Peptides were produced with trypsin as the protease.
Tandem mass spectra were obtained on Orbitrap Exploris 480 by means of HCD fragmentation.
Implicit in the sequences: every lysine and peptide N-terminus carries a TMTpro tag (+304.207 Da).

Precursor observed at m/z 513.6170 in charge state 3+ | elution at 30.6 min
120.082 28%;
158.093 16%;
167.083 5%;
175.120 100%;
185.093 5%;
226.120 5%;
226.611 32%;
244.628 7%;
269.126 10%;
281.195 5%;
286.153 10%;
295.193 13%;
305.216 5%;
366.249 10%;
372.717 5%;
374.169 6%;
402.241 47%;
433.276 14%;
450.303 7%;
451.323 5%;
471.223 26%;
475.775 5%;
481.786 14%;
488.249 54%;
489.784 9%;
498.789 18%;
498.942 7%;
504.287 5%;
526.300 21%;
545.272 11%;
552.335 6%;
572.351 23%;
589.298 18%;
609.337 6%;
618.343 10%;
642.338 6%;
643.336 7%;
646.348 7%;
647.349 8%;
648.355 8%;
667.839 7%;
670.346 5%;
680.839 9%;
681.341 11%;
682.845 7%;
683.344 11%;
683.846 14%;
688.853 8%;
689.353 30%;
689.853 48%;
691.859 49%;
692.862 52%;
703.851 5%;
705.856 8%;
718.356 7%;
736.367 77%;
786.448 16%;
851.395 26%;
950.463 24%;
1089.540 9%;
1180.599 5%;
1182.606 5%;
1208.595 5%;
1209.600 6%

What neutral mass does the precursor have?
Take the m/z, subtract 1.00728, multiply what remains by 3, and you get 1537.829 Da.

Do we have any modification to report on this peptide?
No.

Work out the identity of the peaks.
- 175.120: y1
- 488.249: y4
- 244.628: y4 2+
- 589.298: y5
- 736.367: y6
- 851.395: y7
- 950.463: y8
- 433.276: b1
- 295.193: b2 2+
- 402.241: b4 2+
- 475.775: b5 2+
- 526.300: b6 2+
- 618.343: b8 2+
- 158.093: y1-NH3
- 286.153: y2-H2O
- 374.169: y3-NH3
- 471.223: y4-NH3
- 718.356: y6-H2O
- 1089.540: y9-NH3
- 545.272: y9-NH3 2+
- 572.351: b2-NH3
- 786.448: b4-NH3
- 609.337: b8-H2O 2+
- 167.083: int(PS-H2O)
- 185.093: int(PS)
- 120.082: imm. F
- 305.216: whole tag

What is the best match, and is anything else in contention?
- QRVDFTPSER - 99%

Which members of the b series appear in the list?
b1, b2, b4, b5, b6 and b8.

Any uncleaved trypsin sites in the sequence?
Missed cleavages: 1; C-terminal to R2.

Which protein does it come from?
Vacuolar protein sorting-associated protein 18 homolog (Vps18, Q8R307), residues 47 to 56.

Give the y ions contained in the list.
y1, y4, y5, y6, y7 and y8.